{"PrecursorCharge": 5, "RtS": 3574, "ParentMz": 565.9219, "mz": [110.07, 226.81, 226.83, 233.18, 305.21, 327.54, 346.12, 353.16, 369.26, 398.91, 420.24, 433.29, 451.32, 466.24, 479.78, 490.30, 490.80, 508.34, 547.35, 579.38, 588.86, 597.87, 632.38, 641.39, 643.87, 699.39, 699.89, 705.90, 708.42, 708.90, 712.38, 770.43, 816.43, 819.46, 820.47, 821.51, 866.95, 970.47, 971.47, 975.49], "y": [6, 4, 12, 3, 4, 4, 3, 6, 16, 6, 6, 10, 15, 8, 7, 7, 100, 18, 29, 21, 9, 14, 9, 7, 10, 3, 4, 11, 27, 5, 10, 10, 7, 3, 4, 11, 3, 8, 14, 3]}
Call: [+304.2071]-K[+304.2071]QDLTSEEITNHIEAGK[+304.2071], 99%
Elemental formula: C104[13C]21H208N26[15N]6O40
Theoretical neutral mass: 2824.5752 Da
Residues the ladder does not order: I9-N11
Explained peaks:
ion	m/z
b3^2	490.80
b4^2	547.35
y4	708.42
y3	579.38
y2	508.34
b1^2	369.26
y1	451.32
b5^2	597.87
y5	821.51
b7^2	705.90
y9^2	643.87
b2^2	433.29
b8^2	770.43
b6-H2O^2	632.38
b5-H2O^2	588.86
int ITNH	466.24
b6^2	641.39
y6^2	479.78
y12^2	816.43
int TNH	353.16
imm. H	110.07
intact tag	305.21
y10-NH3^2	699.89
y13^2	866.95
y10-H2O^2	699.39
int SEE	346.12

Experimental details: Proteins were cut into peptides with trypsin. Spectra were acquired on Orbitrap Fusion Lumos.